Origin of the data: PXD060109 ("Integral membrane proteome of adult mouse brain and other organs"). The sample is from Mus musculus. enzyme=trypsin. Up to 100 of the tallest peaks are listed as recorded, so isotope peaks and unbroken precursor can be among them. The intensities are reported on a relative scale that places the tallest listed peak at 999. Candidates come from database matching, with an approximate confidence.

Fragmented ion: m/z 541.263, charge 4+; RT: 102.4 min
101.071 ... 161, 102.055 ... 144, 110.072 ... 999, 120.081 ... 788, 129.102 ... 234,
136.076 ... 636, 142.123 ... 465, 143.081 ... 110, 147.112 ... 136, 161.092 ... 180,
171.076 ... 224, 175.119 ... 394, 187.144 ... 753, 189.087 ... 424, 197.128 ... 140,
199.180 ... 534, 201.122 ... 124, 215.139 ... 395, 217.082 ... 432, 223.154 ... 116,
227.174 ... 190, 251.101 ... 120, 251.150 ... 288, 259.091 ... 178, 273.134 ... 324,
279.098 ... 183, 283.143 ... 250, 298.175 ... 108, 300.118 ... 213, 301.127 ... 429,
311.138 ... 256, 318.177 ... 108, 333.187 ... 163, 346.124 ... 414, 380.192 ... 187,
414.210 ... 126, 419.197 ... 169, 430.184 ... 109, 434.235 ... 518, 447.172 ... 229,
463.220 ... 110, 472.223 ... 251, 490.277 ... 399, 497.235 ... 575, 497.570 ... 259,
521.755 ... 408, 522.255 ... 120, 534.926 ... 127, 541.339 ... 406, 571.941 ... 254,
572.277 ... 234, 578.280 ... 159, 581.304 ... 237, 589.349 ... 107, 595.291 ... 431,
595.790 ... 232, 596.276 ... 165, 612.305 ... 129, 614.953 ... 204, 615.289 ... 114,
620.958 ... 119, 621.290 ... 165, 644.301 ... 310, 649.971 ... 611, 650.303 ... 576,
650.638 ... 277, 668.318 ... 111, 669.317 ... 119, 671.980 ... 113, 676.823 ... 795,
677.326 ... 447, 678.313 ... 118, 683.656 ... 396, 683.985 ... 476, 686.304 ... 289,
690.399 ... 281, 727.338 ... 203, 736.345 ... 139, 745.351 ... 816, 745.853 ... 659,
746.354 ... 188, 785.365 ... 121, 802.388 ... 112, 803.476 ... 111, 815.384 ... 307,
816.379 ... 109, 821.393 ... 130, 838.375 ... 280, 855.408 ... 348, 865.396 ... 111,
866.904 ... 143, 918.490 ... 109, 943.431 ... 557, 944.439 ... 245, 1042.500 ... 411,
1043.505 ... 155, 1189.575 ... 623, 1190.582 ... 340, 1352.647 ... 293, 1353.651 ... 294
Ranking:
- ITSEELHYFVQN(-17.03)HFTSAR (prob. 65%)
- ITSEELHYFVQ(-17.03)NHFTSAR (prob. 5%)
Precursor neutral mass: 2161.023 Da
Matched peaks, taking the likeliest candidate: immonium Q at 101.071, immonium E at 102.055, immonium H at 110.072, immonium F at 120.081, immonium Y at 136.076, TS-CO internal at 161.092, TS-H2O internal at 171.076, y1 at 175.119, a2 at 187.144, TS internal at 189.087, b2-H2O at 197.128, b2 at 215.139, SE internal at 217.082, LH-CO internal at 223.154, LH internal at 251.150, EE internal at 259.091, HY-CO internal at 273.134, YF-CO internal at 283.143, HY internal at 301.127, YF internal at 311.138, y3 at 333.187, SEE internal at 346.124, ELH internal at 380.192, LHY internal at 414.210, y4 at 434.235, TSEE internal at 447.172, y8-H2O²⁺ at 463.220, y8²⁺ at 472.223, y12³⁺ at 497.235, y12³⁺ M+1 at 497.570, y9²⁺ at 521.755, y9²⁺ M+1 at 522.255, y13³⁺ at 534.926, y5 at 581.304, y10²⁺ at 595.291, y10²⁺ M+1 at 595.790, y15³⁺ at 620.958, y15³⁺ M+1 at 621.290, y16³⁺ at 649.971, y16³⁺ M+1 at 650.303, y16³⁺ M+2 at 650.638, y11-NH3²⁺ at 668.318, y11²⁺ at 676.823, y11²⁺ M+1 at 677.326, y17³⁺ at 683.656, y17³⁺ M+1 at 683.985, y12-H2O²⁺ at 736.345, y12²⁺ at 745.351, y12²⁺ M+1 at 745.853, y12²⁺ M+2 at 746.354, y7 at 815.384, y8 at 943.431, y8 M+1 at 944.439, y9 at 1042.500, y9 M+1 at 1043.505, y10 at 1189.575, y10 M+1 at 1190.582, y11 at 1352.647, y11 M+1 at 1353.651